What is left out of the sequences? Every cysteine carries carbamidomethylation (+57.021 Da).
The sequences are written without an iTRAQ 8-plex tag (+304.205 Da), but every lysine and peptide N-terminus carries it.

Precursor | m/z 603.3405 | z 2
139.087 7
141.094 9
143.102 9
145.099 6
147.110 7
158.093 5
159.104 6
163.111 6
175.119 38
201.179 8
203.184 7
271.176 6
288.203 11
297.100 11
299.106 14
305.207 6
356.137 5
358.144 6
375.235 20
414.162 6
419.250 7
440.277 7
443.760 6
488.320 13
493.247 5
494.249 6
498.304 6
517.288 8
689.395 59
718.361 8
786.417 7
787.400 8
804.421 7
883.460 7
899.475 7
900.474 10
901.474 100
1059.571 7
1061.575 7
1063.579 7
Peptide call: PDSNLSIR (99%)
Theoretical neutral mass: 1204.6719 Da
Error: -4.5 ppm
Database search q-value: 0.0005
Precursor neutral mass: 1204.666 Da
Order not shown by the fragments: S3-N4
Marked peaks: y6 = 689.395, y1 = 175.119, y3 = 375.235, y4 = 488.320, y2 = 288.203, b6-H2O = 900.474, b2 = 517.288, y7-NH3 = 787.400, b4 = 718.361, y7 = 804.421, y7-H2O = 786.417, y2-NH3 = 271.176, y1-NH3 = 158.093

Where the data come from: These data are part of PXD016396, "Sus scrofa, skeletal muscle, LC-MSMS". Species: Sus scrofa domesticus. The protease used was trypsin. Setup: Orbitrap Fusion, HCD.